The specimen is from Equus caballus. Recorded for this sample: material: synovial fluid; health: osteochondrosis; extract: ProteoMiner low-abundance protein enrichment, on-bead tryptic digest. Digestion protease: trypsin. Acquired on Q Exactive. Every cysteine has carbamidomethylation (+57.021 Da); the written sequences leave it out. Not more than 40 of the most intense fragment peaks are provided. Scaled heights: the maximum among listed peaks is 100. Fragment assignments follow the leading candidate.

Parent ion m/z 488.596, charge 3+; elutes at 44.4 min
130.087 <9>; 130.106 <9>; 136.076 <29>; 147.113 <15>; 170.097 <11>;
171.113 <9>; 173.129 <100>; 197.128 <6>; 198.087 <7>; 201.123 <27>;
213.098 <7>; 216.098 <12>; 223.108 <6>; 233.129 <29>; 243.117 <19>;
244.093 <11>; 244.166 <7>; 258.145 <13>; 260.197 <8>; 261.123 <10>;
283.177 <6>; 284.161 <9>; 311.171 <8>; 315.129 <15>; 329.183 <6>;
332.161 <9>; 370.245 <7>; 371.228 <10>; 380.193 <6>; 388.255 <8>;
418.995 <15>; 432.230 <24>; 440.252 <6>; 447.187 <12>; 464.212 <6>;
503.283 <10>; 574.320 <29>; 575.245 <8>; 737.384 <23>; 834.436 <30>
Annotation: 147.11 = y1, 260.20 = y2, 388.26 = y3, 503.28 = y4, 574.32 = y5, 737.38 = y6, 834.44 = y7, 201.12 = b2, 258.15 = b3, 329.18 = b4, 130.09 = y1-NH3, 370.25 = y3-H2O, 371.23 = y3-NH3, 311.17 = b4-H2O, 173.13 = a2, 171.11 = internal LG, 198.09 = internal GAS-H2O, 216.10 = internal GAS, 233.13 = internal PY-CO, 244.09 = internal DQ, 261.12 = internal PY, 315.13 = internal ADQ, 332.16 = internal PYA, 447.19 = internal PYAD, 575.25 = internal PYADQ, 136.08 = imm Y
Interpretation: SLGASLTPYADQLK (very high, 99%)
Modified residues: none | Chemical formula: C65H106N16O22 | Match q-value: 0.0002 | Stretches of unproven order: S1-L2, S5-T7